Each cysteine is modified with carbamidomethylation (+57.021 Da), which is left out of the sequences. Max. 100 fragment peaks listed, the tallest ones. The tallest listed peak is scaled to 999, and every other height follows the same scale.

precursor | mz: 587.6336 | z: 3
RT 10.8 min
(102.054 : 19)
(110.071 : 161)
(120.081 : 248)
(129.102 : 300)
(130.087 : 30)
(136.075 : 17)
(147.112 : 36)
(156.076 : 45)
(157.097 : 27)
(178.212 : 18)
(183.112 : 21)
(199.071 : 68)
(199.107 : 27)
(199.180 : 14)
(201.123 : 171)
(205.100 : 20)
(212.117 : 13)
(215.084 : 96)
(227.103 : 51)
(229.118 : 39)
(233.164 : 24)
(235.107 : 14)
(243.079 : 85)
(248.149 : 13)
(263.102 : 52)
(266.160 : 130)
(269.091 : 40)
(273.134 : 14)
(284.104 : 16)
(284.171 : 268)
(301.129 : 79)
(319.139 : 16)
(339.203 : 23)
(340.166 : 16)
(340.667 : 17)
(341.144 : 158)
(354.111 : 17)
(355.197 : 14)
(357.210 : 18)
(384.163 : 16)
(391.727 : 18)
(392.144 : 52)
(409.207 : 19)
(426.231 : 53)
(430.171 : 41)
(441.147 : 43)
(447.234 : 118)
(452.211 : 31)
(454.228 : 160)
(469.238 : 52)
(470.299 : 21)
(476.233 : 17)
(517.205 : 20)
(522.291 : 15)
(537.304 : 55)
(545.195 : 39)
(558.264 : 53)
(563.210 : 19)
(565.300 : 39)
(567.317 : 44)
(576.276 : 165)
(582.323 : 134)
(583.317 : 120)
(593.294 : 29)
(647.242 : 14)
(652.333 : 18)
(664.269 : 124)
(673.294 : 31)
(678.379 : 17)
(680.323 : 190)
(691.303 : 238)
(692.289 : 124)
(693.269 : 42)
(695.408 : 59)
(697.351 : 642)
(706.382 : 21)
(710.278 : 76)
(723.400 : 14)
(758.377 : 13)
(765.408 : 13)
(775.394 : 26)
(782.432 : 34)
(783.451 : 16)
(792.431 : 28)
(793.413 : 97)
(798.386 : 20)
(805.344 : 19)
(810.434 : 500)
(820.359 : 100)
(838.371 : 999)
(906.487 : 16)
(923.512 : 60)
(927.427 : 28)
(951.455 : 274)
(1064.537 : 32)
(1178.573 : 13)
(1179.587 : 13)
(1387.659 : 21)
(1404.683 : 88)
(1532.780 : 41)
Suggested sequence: DLKPENLLFDEYHK
How sure: secure
Formula: C81H121N19O25; Calculated mass: 1759.8781 Da; Bond coverage: 11 of 13; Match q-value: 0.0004; Measured neutral mass: 1759.879 Da
Fragment ions: y6 (838.371), b6 (697.351), b7 (810.434), y1-H2O (129.102), y7 (951.455), y2 (284.171), imm. F (120.081), y5 (691.303), b6-NH3 (680.323), a2 (201.123), y4 (576.276), imm. H (110.071), internal PENL (454.228), internal PEN (341.144), y2-H2O (266.160), y3 (447.234), y6-H2O (820.359), b7-NH3 (793.413), y11 (1404.683), internal YH (301.129), b8 (923.512), y4-H2O (558.264), internal FDE (392.144), internal FD (263.102), internal KPEN (469.238), internal PE (227.103), internal EYH (430.171), y12 (1532.780), internal DEYH (545.195), b5-H2O (565.300), b2 (229.118), y1 (147.112), y8 (1064.537), y5-H2O (673.294), y1-NH3 (130.087), b7-H2O (792.431), internal PE-CO (199.107), b3-H2O (339.203), y11-NH3 (1387.659), imm. E (102.054), b3 (357.210), imm. Y (136.075), y7 2+ (476.233), b6-NH3 2+ (340.667), b8-NH3 (906.487), internal YH-CO (273.134), internal KPE (355.197), internal FD-CO (235.107), y12-NH3 2+ (758.377), y9 (1178.573)

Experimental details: The proteins underwent trypsin digestion. MS instrument: Orbitrap Fusion Lumos.